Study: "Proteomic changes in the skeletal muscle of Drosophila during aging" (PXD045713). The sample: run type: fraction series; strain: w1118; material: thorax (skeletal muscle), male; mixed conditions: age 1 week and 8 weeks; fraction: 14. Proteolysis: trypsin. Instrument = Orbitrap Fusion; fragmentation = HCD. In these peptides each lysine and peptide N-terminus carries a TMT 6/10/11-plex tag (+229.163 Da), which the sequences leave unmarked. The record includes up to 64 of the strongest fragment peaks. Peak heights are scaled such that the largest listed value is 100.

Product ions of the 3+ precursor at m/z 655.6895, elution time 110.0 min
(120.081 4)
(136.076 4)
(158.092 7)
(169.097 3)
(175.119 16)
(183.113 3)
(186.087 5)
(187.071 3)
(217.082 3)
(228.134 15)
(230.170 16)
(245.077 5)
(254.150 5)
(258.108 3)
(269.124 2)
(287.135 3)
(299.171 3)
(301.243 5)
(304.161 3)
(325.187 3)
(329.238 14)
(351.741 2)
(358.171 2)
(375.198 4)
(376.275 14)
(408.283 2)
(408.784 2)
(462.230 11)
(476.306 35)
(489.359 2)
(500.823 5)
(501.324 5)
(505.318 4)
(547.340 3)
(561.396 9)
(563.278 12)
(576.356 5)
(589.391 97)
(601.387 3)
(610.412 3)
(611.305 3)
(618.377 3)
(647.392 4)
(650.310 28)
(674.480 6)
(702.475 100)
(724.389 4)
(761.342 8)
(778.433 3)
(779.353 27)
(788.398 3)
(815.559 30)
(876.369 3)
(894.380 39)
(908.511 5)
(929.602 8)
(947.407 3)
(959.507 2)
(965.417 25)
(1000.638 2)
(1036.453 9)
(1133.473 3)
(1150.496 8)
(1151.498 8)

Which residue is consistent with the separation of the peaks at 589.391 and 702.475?
That is a gap of 113.084, so it matches leucine or isoleucine (L/I) (residue mass 113.084).

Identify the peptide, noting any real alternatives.
VFLILNAADESTSAER
ID confidence: 99%

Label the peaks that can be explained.
y1 175.12, y2 304.16, y3 375.20, y4 462.23, y5 563.28, y6 650.31, y7 779.35, y8 894.38, y9 965.42, y10 1036.45, y11 1150.50, b1 329.24, b2 476.31, b3 589.39, b4 702.48, b5 815.56, b6 929.60, b7 1000.64, y1-NH3 158.09, y2-NH3 287.14, y3-NH3 358.17, y7-H2O 761.34, y8-H2O 876.37, y9-H2O 947.41, y11-NH3 1133.47, a1 301.24, a3 561.40, a4 674.48, int. NA 186.09, int. AD 187.07, int. ES 217.08, int. LN 228.13, int. DE 245.08, int. AAD 258.11, int. LNA 299.17, F immonium 120.08, tag ion 230.17, y11 iso1 1151.50

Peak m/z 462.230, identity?
Assignment for m/z 462.230: y4, i.e. the last 4 residues (SAER), charge 1+.

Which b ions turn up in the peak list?
b1, b2, b3, b4, b5, b6 and b7.